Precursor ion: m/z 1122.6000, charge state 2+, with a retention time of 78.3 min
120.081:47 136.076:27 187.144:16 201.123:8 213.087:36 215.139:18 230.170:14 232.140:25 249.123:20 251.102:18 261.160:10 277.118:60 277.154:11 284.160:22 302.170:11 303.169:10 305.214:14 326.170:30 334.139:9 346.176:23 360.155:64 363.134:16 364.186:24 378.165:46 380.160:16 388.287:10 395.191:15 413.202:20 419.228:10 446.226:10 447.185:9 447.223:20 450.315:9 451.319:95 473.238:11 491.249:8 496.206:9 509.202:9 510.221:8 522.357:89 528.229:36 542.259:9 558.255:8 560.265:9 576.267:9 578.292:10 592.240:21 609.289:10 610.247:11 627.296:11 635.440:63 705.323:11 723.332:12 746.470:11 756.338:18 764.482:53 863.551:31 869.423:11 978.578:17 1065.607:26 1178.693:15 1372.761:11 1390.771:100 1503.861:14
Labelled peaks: 451.319 y1 +K[+304.2071]; 522.357 y2 +A; 635.440 y3 +L; 764.482 y4 +E; 863.551 y5 +V; 978.578 y6 +D; 1065.607 y7 +S; 1178.693 y8 +L; 1390.771 y10 +PD; 1503.861 y11 +L; 277.118 b2 +FE; 378.165 b3 +T; 491.249 b4 +L; 746.470 y4-H2O; 1372.761 y10-H2O; 360.155 b3-H2O; 473.238 b4-H2O; 560.265 b5-H2O; 723.332 b6-H2O; 249.123 a2; 187.144 internal-TL-CO; 201.123 internal-LS; 213.087 internal-PD; 215.139 internal-TL; 251.102 internal-SY; 277.154 internal-YL; 284.160 internal-TLS-H2O; 302.170 internal-TLS; 326.170 internal-LPD; 346.176 internal-LSY-H2O; 364.186 internal-LSY; 413.202 internal-PDLS; 528.229 internal-PDLSD; 627.296 internal-PDLSDV; 120.081 imm(F); 136.076 imm(Y); 305.214 intact tag
Ranked matches:
1) FETLSYLPDLSDVELAK[+304.2071], probability 99%
Modifications: a TMTpro tag on K17
Chemical formula: C97[13C]7H163N19[15N]2O33
Bond coverage: 13 of 16
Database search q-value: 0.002
Observed mass: 2243.185 Da
Order not shown by the fragments: F1-E2, S5-Y6, P8-D9

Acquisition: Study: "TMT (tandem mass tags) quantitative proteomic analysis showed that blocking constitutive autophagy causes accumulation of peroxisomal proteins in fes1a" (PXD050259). The material is from Arabidopsis thaliana. The study asks how autophagy contributes to acquired thermotolerance in Arabidopsis lacking the HSP70 co-chaperone FES1a. atg7 and atg7 fes1a seedlings were heat-acclimated, exposed to lethal heat stress and allowed to recover for 24 h, with unstressed seedlings as controls, in three biological replicates. Proteomes were compared by TMT quantitative proteomics. Sample details: material: seedlings; medium: MS solid medium. For digestion, trypsin was used. Fragmentation was carried out by HCD, with Q Exactive HF as the instrument.